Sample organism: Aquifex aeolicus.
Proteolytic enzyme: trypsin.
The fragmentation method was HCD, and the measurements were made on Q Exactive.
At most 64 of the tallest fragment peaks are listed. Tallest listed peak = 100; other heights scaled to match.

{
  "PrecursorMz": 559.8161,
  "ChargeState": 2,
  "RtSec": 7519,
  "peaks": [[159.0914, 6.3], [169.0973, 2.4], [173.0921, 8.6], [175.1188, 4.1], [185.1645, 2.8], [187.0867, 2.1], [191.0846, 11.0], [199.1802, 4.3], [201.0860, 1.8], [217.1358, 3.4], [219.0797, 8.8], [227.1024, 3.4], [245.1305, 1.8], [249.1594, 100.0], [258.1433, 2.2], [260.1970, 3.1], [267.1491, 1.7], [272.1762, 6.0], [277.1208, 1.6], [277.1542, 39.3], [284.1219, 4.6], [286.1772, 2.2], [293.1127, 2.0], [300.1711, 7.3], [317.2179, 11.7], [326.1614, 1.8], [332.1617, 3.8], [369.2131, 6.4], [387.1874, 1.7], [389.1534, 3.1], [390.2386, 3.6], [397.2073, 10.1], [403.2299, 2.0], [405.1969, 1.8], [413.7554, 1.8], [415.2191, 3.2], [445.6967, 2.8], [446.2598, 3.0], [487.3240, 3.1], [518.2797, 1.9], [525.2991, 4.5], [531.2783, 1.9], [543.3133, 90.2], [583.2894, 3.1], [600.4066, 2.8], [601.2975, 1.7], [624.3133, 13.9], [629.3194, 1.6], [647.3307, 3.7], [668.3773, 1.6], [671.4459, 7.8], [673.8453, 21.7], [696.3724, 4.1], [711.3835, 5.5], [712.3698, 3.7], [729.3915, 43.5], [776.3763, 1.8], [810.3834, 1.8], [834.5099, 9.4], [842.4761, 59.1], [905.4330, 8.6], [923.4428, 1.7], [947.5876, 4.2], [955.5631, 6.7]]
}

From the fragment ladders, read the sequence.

The precursor at m/z 559.8161, charge 2+, has a neutral mass of 1117.618 Da.

Starting from water plus a proton (19.018), the y series reads from the C-terminus:
y2 260.1970: +241.1792 = a gap that could be K + L/I
y3 317.2179: +57.0209 = G
y4 446.2598: +129.0419 = E
y5 543.3133: +97.0535 = P
y6 729.3915: +186.0782 = W
y7 842.4761: +113.0846 = L/I
y8 955.5631: +113.0870 = L/I
End of the y ladder to MH+: 163.06 = Y

b ladder from the N-terminus, baseline proton = 1.007:
b2 277.1542: +276.1469 = a gap that could be L/I + Y
b3 390.2386: +113.0844 = L/I

Result: YLLWPEG[241.1792], incomplete where a mass is shown. L is written for L/I.

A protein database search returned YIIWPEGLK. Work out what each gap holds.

LK weighs 241.179, for the gap of 241.1792.
Its calculated mass is 1117.617 Da, and the precursor gives 1117.618.

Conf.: 0.99
Fragment annotation:
  159.0914 W immonium
  227.1024 int. PE
  249.1594 a2
  260.1970 y2
  272.1762 int. IW-CO
  277.1542 b2
  284.1219 int. PEG
  300.1711 int. IW
  317.2179 y3
  390.2386 b3
  397.2073 int. PEGL
  446.2598 y4
  525.2991 y5-H2O
  543.3133 y5
  711.3835 y6-H2O
  712.3698 y6-NH3
  729.3915 y6
  842.4761 y7
  955.5631 y8